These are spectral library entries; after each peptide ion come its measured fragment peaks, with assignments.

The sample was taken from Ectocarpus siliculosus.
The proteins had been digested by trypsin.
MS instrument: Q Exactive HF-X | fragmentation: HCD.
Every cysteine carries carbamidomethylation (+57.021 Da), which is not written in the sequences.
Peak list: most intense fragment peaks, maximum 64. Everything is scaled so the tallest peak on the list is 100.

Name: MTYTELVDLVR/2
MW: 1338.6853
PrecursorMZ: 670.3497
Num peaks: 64
101.071 2
104.053 4 imm. M
110.071 2
111.166 4
120.081 9
129.102 4
136.076 21 imm. Y
147.113 3
157.097 5
159.092 2
160.079 5
175.119 10 y1
183.150 4
185.092 9
187.144 3
199.181 51
201.124 6
202.107 3
205.101 5 a2
211.144 4
215.084 2 b2-H2O
215.744 3
227.176 100
229.118 5
233.096 4 b2
237.123 4
249.159 2
254.115 3
263.102 3
265.118 2
272.124 3
295.238 2
340.260 5
343.163 4
378.149 2 b3-H2O
387.269 3 y3
426.166 6
430.278 13
456.249 3
491.771 3
500.775 48
502.300 3 y4
545.304 9 y9-H2O^2
557.318 12
571.267 2
601.367 4 y5
616.891 2
658.389 9
714.450 5 y6
729.425 7
763.403 3
816.459 14
843.495 6 y7
876.495 4
885.478 2
894.503 4
903.491 21
913.480 2
944.542 7 y8
982.530 3
1000.543 96
1022.568 2
1107.603 6 y9
1113.628 12
ID confidence: 99%